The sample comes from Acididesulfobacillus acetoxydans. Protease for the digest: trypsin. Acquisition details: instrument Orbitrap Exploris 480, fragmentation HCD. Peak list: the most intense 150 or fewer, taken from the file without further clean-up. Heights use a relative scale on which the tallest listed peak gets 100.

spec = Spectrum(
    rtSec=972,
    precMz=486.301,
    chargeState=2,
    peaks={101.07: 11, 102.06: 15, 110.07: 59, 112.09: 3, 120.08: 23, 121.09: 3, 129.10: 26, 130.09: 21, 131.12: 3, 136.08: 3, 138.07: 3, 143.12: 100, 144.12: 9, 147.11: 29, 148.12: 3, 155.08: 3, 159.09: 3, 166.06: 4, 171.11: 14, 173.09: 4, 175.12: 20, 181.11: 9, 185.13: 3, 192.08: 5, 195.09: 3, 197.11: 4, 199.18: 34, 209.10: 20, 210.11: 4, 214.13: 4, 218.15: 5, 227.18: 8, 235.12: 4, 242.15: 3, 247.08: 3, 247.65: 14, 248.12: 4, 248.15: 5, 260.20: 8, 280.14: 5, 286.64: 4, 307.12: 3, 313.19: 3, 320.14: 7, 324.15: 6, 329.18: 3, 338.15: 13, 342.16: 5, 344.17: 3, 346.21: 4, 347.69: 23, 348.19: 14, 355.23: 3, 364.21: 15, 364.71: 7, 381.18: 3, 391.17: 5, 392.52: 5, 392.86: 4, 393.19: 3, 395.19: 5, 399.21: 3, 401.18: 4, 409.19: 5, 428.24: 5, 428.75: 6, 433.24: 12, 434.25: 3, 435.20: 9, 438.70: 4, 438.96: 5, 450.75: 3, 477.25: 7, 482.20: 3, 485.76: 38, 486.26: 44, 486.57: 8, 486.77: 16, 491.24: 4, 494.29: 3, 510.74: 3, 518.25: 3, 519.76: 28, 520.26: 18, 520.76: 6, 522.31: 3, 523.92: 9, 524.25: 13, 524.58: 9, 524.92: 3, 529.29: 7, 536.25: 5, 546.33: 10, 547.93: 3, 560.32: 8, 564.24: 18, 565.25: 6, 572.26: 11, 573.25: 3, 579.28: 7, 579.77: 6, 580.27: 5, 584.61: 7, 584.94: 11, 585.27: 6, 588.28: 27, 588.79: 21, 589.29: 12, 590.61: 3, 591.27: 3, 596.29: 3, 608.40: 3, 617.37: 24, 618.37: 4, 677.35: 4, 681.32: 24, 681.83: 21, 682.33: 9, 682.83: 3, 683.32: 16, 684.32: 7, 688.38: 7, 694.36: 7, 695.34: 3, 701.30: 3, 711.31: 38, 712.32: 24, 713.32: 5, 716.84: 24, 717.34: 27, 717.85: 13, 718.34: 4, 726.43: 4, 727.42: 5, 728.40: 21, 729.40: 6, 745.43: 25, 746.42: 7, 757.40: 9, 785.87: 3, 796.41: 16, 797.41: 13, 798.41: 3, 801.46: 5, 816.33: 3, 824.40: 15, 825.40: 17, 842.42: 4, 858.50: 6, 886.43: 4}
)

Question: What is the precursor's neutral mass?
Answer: The value is 970.587 Da, the product of (m/z − 1.00728) and 2.

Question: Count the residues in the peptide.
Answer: 9 residues long.

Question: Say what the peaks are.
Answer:
147.11: y1 +K
218.15: y2 +A
346.21: y3 +Q
433.24: y4 +S
546.33: y5 +L
617.37: y6 +A
745.43: y7 +Q
227.18: b2 +LL
355.23: b3 +Q
129.10: y1-H2O
130.09: y1-NH3
329.18: y3-NH3
727.42: y7-H2O
728.40: y7-NH3
364.21: y7-H2O^2
199.18: a2
101.07: imm. Q
148.12: y1 M+1
364.71: y7-H2O^2 M+1
434.25: y4 M+1
618.37: y6 M+1
729.40: y7-NH3 M+1
746.42: y7 M+1

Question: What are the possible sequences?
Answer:
1) LLQALSQAK - 99%

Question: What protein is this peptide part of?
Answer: RNA polymerase sigma factor 54 interaction domain protein (DEACI_1912, A0A8S0W332), residues 416 to 424.

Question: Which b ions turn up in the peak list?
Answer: b2 and b3.